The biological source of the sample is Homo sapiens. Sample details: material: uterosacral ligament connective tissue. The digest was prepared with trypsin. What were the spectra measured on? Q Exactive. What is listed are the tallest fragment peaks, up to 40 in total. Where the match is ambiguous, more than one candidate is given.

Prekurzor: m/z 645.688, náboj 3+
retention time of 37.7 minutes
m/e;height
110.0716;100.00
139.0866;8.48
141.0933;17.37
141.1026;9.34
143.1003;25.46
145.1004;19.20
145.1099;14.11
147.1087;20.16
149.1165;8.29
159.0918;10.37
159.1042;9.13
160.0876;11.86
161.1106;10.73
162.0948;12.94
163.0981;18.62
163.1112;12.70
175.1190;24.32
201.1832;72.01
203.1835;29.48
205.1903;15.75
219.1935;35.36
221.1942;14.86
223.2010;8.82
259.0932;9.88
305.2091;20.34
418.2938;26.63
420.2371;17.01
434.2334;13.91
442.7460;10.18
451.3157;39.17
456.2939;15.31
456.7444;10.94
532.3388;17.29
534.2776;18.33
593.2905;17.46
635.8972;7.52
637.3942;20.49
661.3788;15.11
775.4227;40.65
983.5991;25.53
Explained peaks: y1 451.3157 | y2 637.3942 | b1 418.2938 | b2 532.3388 | b3 661.3788 | b4 775.4227 | b5²⁺ 456.7444 | b8²⁺ 593.2905 | imm. H 110.0716 | imm. W 159.0918 | tag ion 305.2091
Likeliest peptide: [iTRAQ8plex]-LNENHSGELWK[iTRAQ8plex] (prob. 99%)
Elemental formula: C72[13C]14H135N23[15N]2O25
Calculated monoisotopic mass: 1934.0471 Da
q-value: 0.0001
Source protein: Scaffold protein ILK (ILK, Q13418)
Taxon: Homo sapiens
Precursor neutral mass: 1934.042 Da